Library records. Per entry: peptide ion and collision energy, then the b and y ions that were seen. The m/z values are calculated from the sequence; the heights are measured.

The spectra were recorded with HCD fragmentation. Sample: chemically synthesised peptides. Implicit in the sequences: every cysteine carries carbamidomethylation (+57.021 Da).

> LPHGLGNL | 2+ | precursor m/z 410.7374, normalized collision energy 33
132.102;100 y1
211.144;12 b2
246.145;5 y2
345.190;5 b7 2+
348.203;53 b3
405.224;58 b4
518.309;26 b5
575.330;40 b6
610.331;9 y6
689.373;77 b7
707.383;18 y7

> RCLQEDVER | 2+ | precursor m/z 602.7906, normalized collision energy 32
175.119;66 y1
304.162;4 y2
317.139;4 b2
401.679;3 b6 2+
403.230;84 y3
430.223;5 b3
518.257;15 y4
558.282;9 b4
647.299;3 y5
687.324;12 b5
775.358;6 y6
802.351;100 b6
888.442;10 y7
901.420;19 b7
1030.462;39 b8
1048.473;24 y8

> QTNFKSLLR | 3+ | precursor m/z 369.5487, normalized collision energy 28
175.119;17 y1
230.114;2 b2
244.663;2 y4 2+
288.203;39 y2
308.711;9 y5 2+
382.245;11 y6 2+
401.287;24 y3
439.266;15 y7 2+
488.319;100 y4
489.790;11 y8 2+
616.414;22 y5
763.482;6 y6

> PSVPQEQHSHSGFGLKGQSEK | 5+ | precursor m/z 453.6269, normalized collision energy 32
147.113;89 y1
185.092;61 b2
284.160;69 b3
338.685;30 y6 2+
363.187;51 y3
381.213;21 b4
395.227;14 y7 2+
423.738;36 y8 2+
497.272;46 y9 2+
500.251;41 y14 3+
509.272;14 b5
525.783;35 y10 2+
530.255;19 b15 3+
548.267;100 y5
569.299;35 y11 2+
585.952;24 y16 3+
637.828;23 y12 2+
638.314;21 b6
660.989;74 y18 3+
676.362;48 y6
681.344;36 y13 2+
738.337;14 b14 2+
749.873;25 y14 2+
846.468;19 y8
1137.590;15 y11

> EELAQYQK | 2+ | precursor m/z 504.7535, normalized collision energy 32
147.113;22 y1
259.092;34 b2
275.171;22 y2
438.235;54 y3
566.293;40 y4
637.330;100 y5
750.414;59 y6

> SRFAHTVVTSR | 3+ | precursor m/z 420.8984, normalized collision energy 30
175.119;20 y1
244.140;2 b2
262.151;4 y2
300.156;44 b5 2+
350.680;37 b6 2+
363.199;32 y3
391.209;24 b3
400.214;9 b7 2+
449.748;2 b8 2+
462.267;100 y4
500.272;3 b9 2+
509.277;3 y9 2+
561.336;39 y5
599.305;25 b5
662.383;29 y6
700.353;4 b6
799.421;1 b7

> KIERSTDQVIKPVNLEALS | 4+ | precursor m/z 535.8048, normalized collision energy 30
106.050;100 y1
219.134;16 y2
242.186;2 b2
415.722;14 b7 2+
465.937;1 b12 3+
479.751;12 b8 2+
498.959;3 b13 3+
529.285;30 b9 2+
536.974;19 b14 3+
574.668;39 b15 3+
585.828;23 b10 2+
617.683;67 b16 3+
641.362;79 b17 3+
649.875;6 b11 2+
671.372;1 y18 3+
679.056;3 b18 3+
698.401;2 b12 2+
747.936;8 b13 2+
804.957;14 b14 2+
830.437;5 b7
861.499;15 b15 2+
926.020;16 b16 2+
958.495;4 b8
961.539;44 b17 2+
1057.564;5 b9
1170.648;9 b10
1298.743;1 b11

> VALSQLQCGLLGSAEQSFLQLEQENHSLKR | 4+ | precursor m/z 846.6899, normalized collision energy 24
171.113;7 b2
284.197;4 b3
371.229;2 b4
499.287;5 b5
570.791;2 y9 2+
612.372;6 b6
619.659;2 y15 3+
627.333;2 y10 2+
662.673;2 y16 3+
686.352;4 y17 3+
691.363;6 y11 2+
715.363;5 y18 3+
734.370;10 y19 3+
740.430;6 b7
747.905;6 y12 2+
772.064;22 y20 3+
821.439;10 y13 2+
864.955;24 y14 2+
882.110;5 y23 3+
900.461;5 b8
924.796;6 y24 3+
928.984;24 y15 2+
957.482;24 b9
962.491;4 y25 3+
993.506;40 y16 2+
1005.177;2 y26 3+
1029.024;22 y17 2+
1034.188;5 y27 3+
1070.566;33 b10
1071.882;3 y28 3+
1072.540;33 y18 2+
1101.051;100 y19 2+
1140.576;1 y9
1157.593;32 y20 2+
1183.650;6 b11
1214.135;2 y21 2+
1242.646;4 y22 2+
1322.661;3 y23 2+

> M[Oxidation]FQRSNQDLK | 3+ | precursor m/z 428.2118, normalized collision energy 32
147.113;68 y1
260.197;100 y2
295.111;3 b2
375.224;6 y3
390.677;2 b6 2+
430.733;7 y7 2+
494.762;28 y8 2+
503.282;3 y4
568.296;22 y9 2+
579.271;1 b4
617.325;2 y5
704.357;4 y6
780.346;3 b6
1023.431;1 b8